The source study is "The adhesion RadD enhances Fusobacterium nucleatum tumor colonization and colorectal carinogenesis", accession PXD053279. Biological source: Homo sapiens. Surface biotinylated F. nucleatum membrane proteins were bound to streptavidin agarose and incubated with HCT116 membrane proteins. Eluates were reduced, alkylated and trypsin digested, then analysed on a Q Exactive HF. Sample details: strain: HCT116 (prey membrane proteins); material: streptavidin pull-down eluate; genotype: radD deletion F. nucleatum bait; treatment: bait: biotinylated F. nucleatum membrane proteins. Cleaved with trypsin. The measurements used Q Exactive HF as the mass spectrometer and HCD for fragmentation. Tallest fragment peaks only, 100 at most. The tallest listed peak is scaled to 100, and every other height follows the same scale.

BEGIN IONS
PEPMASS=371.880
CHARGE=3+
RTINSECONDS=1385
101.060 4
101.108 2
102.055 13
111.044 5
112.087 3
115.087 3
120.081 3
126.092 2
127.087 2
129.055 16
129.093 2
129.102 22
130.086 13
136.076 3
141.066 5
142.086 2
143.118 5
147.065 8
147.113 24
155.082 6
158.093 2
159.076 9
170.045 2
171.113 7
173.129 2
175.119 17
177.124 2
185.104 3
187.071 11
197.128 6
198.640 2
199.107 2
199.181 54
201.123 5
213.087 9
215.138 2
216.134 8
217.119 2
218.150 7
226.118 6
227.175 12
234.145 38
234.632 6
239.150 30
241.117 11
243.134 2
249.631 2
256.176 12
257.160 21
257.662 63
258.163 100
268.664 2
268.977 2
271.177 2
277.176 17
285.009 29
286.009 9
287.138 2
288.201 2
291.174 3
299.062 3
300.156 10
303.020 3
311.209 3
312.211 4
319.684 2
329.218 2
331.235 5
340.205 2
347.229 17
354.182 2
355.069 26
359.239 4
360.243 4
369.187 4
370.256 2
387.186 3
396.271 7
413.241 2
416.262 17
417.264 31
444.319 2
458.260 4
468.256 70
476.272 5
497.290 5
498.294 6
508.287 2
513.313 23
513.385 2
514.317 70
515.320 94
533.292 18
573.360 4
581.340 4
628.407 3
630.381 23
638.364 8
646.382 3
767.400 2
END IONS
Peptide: VRPDLGELSK [0.99]
Formula: C48H84N14O16; Calculated mass: 1112.6190 Da; Intensity explained: 29%; Bond coverage: 7 of 9; Protein's organism: Homo sapiens; Neutral mass: 1112.618 Da; Cleavage: one end was not made by the enzyme; Residues whose order the peaks leave open: V1-R2, P3-D4
Explained peaks: 101.108 [Imm-K]; 102.055 [Imm-E]; 112.087 [Imm-R-NH3]; 120.081 [b2-NH3++]; 129.102 [y1-H2O+]; 130.086 [y1-NH3+]; 147.113 [y1+]; 216.134 [y2-H2O+]; 217.119 [y2-NH3+]; 226.118 [b4-NH3++]; 234.145 [y2+]; 234.632 [b4++]; 239.150 [b2-NH3+]; 256.176 [b2+]; 291.174 [b5++]; 300.156 [int. LGE]; 319.684 [b6++]; 329.218 [y3-H2O+]; 347.229 [y3+]; 369.187 [int. RPD]; 387.186 [int. GELS]; 413.241 [int. LGEL]; 458.260 [y4-H2O+]; 468.256 [b4+]; 476.272 [y4+]; 533.292 [y5+]; 581.340 [b5+]; 638.364 [b6+]; 646.382 [y6+]; 767.400 [b7+]